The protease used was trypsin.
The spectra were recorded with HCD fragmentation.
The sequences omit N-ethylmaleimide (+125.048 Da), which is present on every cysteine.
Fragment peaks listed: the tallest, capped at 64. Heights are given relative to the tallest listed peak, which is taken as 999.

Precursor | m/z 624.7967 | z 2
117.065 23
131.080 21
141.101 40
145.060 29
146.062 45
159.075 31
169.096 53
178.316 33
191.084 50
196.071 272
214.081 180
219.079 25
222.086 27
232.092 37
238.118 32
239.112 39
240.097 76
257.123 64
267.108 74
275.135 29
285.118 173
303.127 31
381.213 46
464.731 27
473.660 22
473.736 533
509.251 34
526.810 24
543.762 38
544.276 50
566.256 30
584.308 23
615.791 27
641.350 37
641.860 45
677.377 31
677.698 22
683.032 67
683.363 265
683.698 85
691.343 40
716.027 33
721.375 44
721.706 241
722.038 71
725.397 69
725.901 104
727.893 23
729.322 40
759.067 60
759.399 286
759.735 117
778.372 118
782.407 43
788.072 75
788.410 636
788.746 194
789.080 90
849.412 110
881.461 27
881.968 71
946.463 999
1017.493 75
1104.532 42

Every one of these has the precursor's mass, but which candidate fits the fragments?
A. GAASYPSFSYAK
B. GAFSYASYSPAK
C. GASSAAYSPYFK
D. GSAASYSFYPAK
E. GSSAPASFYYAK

Best fit: E
Number of matched b and y ions: 1 for A, 0 for B, 3 for C, 2 for D and 13 for E.

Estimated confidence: 0.99
Assigned peaks: 117.065 is a2, 131.080 is internal-SA-CO, 141.101 is internal-AP-CO, 145.060 is b2, 159.075 is internal-SA, 169.096 is internal-AP, 214.081 is b3-H2O, 232.092 is b3, 275.135 is a4, 285.118 is b4-H2O, 303.127 is b4, 381.213 is y3, 464.731 is y8-H2O++, 473.736 is y8++, 509.251 is y9++, 543.762 is y10-H2O++, 544.276 is y4, 566.256 is internal-PASFY, 615.791 is p-H2O++, 691.343 is y5, 729.322 is internal-PASFYY, 778.372 is y6, 849.412 is y7, 946.463 is y8, 1017.493 is y9, 1104.532 is y10